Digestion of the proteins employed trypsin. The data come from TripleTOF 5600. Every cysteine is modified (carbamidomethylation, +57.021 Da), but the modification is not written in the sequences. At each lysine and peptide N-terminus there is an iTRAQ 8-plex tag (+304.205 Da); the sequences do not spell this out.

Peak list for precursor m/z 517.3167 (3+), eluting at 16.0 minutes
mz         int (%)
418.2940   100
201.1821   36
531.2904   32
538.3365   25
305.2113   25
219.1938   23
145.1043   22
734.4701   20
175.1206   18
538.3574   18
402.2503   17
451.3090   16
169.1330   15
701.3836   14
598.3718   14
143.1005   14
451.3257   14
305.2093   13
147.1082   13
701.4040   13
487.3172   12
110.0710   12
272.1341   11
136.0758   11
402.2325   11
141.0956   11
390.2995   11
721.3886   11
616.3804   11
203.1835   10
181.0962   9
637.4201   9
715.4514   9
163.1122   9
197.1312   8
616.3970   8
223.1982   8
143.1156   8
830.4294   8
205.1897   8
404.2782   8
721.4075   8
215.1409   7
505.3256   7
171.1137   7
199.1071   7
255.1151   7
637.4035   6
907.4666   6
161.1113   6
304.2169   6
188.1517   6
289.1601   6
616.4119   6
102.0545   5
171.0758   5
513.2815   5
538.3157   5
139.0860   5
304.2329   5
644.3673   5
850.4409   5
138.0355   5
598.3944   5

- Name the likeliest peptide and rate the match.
  LPTVTPVSK
Certainty: near certain

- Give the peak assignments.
  whole tag 305.2113, a1+ 390.2995, b1+ 418.2940, y1+ 451.3257, y2+ 538.3574, b3-H2O+ 598.3944, b3+ 616.3970, y3+ 637.4201, b4+ 715.4514, y4+ 734.4701
Probable co-eluting peptide: LSTDEGLEINR, 3+, precursor 517.60. Ions: y1+ 175.1206, y2+ 289.1601, b2+ 505.3256, y4+ 531.2904, b4+ 721.4075, b5+ 850.4409, b6+ 907.4666